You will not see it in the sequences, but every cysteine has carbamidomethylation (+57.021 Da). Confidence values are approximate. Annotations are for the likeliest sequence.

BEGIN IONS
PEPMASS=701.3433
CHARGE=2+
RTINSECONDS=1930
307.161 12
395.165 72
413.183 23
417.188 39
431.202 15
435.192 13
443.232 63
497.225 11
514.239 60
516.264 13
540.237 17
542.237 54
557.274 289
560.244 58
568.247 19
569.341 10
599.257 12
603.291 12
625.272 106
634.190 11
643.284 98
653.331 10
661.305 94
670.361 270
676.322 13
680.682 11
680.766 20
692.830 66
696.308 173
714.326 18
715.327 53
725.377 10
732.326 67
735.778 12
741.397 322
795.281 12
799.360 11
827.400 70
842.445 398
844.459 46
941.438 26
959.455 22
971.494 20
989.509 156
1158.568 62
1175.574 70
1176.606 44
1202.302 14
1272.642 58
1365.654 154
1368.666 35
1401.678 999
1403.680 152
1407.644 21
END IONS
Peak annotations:
443.232,y4
557.274,y5 +N
670.361,y6 +I
741.397,y7 +A
842.445,y8 +T
989.509,y9 +F
1175.574,y10 +W
1272.642,y11 +P
413.183,b3 +EPW
560.244,b4 +F
661.305,b5 +T
732.326,b6 +A
959.455,b8 +IN
653.331,y6-NH3
971.494,y9-H2O
1158.568,y10-NH3
395.165,b3-H2O
542.237,b4-H2O
643.284,b5-H2O
714.326,b6-H2O
827.400,b7-H2O
941.438,b8-H2O
692.830,parent-NH3^2+
1401.678,parent
431.202,PWF internal
603.291,PWFTA internal
Best match: EPWFTAINPNGR
Posterior probability: 0.99
Competing matches: none found
Elemental formula: C64H92N18O18
Calculated monoisotopic mass: 1400.6837 Da
Intensity explained: 76%
Backbone bonds with an ion: 8 of 11
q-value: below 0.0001
Source protein: Glutathione S-transferase (PDIGIT_LOCUS6126, A0A9W4UBX3)
Protein positions: 46-57

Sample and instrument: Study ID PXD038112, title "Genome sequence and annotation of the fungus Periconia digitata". This sample is of Periconia digitata origin. Protein digestion was performed with trypsin. Acquisition instrument: timsTOF Pro.